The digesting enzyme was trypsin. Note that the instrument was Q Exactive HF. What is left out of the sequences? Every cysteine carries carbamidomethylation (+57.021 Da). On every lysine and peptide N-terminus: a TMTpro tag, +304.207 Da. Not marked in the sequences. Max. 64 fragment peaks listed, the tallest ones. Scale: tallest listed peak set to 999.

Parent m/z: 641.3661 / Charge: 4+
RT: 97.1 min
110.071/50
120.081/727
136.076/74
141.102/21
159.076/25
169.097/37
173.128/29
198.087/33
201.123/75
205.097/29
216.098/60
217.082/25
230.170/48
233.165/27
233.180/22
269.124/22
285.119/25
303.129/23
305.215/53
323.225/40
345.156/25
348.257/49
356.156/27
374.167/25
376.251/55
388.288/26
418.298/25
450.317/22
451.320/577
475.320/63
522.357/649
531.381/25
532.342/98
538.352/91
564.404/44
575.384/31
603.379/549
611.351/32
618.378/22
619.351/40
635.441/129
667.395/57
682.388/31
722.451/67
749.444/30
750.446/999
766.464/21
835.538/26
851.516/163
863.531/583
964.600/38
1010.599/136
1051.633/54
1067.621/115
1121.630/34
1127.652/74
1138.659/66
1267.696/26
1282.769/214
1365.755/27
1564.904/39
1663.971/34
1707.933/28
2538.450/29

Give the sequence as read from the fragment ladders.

The neutral mass is 2561.435 Da for the 4+ precursor at m/z 641.3661.

Reading from the C-terminal end, the y series starts at water plus a proton (19.018):
y1 451.320: +432.302 = K(+304.21)
y2 522.357: +71.037 = A
y3 635.441: +113.084 = L/I
y5 851.516: +216.075 = a mass that would fit D + T, or E + S
y6 964.600: +113.084 = L/I
y7 1051.633: +87.033 = S
Remainder from the last y ion to MH+: 1510.81 = a gap, left open

With a proton (1.007) as the starting point, the b ladder from the N-terminus reads:
b1 376.251: +375.244 = A with the terminal +304.21
b2 475.320: +99.069 = V
b3 532.342: +57.022 = G
b4 603.379: +71.037 = A
b5 750.446: +147.067 = F
b6 863.531: +113.085 = L/I
b7 1010.599: +147.068 = F
b8 1067.621: +57.022 = G
b9 1138.659: +71.038 = A

Given the precursor mass, the b ion at 1138.659 and the y ion at 1051.633 break bonds that are 373.16 apart: a gap, left open

These steps get as far as AVGAFLFGA[gap 373.16]SL[gap 216.075]LAK, leaving the gaps open. Mass does not tell L from I, so L stands for either.

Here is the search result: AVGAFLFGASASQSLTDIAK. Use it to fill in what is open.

- SASQ: calculated 373.160, observed 373.16
- TD: calculated 216.075, observed 216.075
Total: 2561.435 Da calculated, 2561.435 Da from the precursor.

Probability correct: 99%
Ion assignments: {"750.446": "b5", "120.081": "imm F", "522.357": "y2", "863.531": "b6", "451.320": "y1", "603.379": "b4", "851.516": "y5", "1010.599": "b7", "635.441": "y3", "1067.621": "b8", "532.342": "b3", "201.123": "int(SL)", "722.451": "a5", "1138.659": "b9", "475.320": "b2", "216.098": "int(SQ)", "376.251": "b1", "1051.633": "y7", "305.215": "whole tag", "348.257": "a1", "964.600": "y6", "198.087": "int(SQ-H2O)", "575.384": "a4", "205.097": "int(FG)", "173.128": "int(SL-CO)", "1365.755": "b12-H2O", "835.538": "a6", "159.076": "int(AS)", "217.082": "int(TD)", "285.119": "int(SQS-H2O)", "374.167": "int(SASQ)", "303.129": "int(SQS)"}